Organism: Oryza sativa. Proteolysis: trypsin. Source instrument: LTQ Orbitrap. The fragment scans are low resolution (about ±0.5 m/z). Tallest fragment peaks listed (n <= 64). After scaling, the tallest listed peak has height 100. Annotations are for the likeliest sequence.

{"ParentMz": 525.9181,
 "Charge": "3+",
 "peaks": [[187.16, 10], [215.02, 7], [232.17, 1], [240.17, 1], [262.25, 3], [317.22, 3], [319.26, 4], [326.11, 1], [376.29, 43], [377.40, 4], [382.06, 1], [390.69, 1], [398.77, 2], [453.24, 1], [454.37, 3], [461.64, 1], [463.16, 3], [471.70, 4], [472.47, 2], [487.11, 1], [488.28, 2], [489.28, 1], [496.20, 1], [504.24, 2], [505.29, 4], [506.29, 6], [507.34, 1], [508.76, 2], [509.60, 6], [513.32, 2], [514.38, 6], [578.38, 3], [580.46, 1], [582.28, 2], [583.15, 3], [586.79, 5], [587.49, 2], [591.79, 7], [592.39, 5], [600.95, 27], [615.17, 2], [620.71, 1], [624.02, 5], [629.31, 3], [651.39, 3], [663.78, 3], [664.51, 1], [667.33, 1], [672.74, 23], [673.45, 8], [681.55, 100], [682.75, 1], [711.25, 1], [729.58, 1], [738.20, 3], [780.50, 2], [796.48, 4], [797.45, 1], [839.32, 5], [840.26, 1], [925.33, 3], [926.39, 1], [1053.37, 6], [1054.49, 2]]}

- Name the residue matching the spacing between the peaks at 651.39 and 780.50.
  They sit 129.11 apart, and that matches glutamate (E) (residue mass 129.04).

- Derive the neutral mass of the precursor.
  Neutral mass = 3 × (m/z − 1.00728) = 1574.732 Da.

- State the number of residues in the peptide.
  The peptide is 14 residues long.

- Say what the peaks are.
  y3 = 319.26; y4 = 376.29; y5++ = 262.25; y6 = 651.39; y7 = 780.50; y11++ = 624.02; y12++ = 681.55; y13++ = 738.20; b7 = 796.48; b7++ = 398.77; b10++ = 600.95; b11++ = 629.31; y5-H2O = 505.29; y5-NH3 = 506.29; a2 = 187.16; b12++ or y12-H2O++ = 672.74; y4 M+1 = 377.40; y5-NH3 M+1 = 507.34; b7 M+1 = 797.45

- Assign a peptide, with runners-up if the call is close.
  {"TLDSHIEEQFGSGR": "99%"}

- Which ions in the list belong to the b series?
  b7, b10 and b11.